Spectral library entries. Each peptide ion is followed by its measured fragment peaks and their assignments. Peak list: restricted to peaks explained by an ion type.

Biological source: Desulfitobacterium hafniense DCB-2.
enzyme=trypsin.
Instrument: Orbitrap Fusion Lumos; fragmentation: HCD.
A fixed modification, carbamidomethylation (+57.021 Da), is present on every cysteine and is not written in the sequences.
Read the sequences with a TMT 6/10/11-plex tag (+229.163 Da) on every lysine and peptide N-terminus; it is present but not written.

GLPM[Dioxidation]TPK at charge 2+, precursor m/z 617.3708
{230.171, 100.0} = intact tag
{233.097, 7.2} = internal-PM[Dioxidation]-CO
{259.198, 23.8} = a1
{261.092, 22.1} = internal-PM[Dioxidation]
{287.193, 93.5} = b1
{344.129, 3.7} = internal-PM[Dioxidation]T-H2O
{362.140, 14.3} = internal-PM[Dioxidation]T
{372.283, 77.6} = a2
{376.278, 30.2} = y1
{400.278, 55.8} = b2
{473.331, 81.7} = y2
{497.331, 3.6} = b3
{574.380, 12.6} = y3
{632.367, 6.6} = a4
{660.363, 17.6} = b4
{733.415, 17.9} = a5
{737.410, 11.8} = y4
{743.400, 3.1} = b5-H2O
{761.410, 12.3} = b5
{816.452, 4.3} = y5-H2O
{834.463, 72.3} = y5
{947.548, 5.7} = y6
Conf.: 0.90

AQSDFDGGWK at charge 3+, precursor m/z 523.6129
{120.082, 47.9} = Imm-F
{145.062, 1.5} = internal-DG-CO
{159.093, 54.2} = Imm-W
{173.057, 2.8} = internal-DG
{203.068, 2.3} = internal-SD
{216.115, 5.4} = internal-GW-CO
{230.172, 24.2} = intact tag
{235.110, 5.2} = internal-DF-CO
{244.110, 3.2} = internal-GW
{263.105, 7.7} = internal-DF
{273.170, 19.8} = y2-NH3^2
{273.215, 5.7} = a1
{281.684, 2.1} = y2^2
{301.210, 16.6} = b1
{359.253, 1.7} = y1-NH3
{376.279, 100.0} = y1
{401.275, 4.5} = a2
{429.270, 23.4} = b2
{488.308, 4.1} = a3
{498.292, 5.0} = b3-H2O
{499.276, 2.3} = b3-NH3
{516.303, 11.2} = b3
{545.334, 1.4} = y2-NH3
{562.360, 27.5} = y2
{613.320, 4.1} = b4-H2O
{614.305, 5.0} = b4-NH3
{619.382, 13.1} = y3
{631.331, 95.5} = b4
{676.404, 21.8} = y4
{750.405, 4.4} = a5
{773.421, 2.5} = y5-H2O
{778.400, 7.0} = b5
{791.432, 9.1} = y5
{875.417, 1.4} = b6-H2O
{893.428, 13.8} = b6
{950.450, 7.2} = b7
{979.476, 3.2} = a8
{989.461, 5.3} = b8-H2O
{1007.472, 9.8} = b8
Conf.: 0.99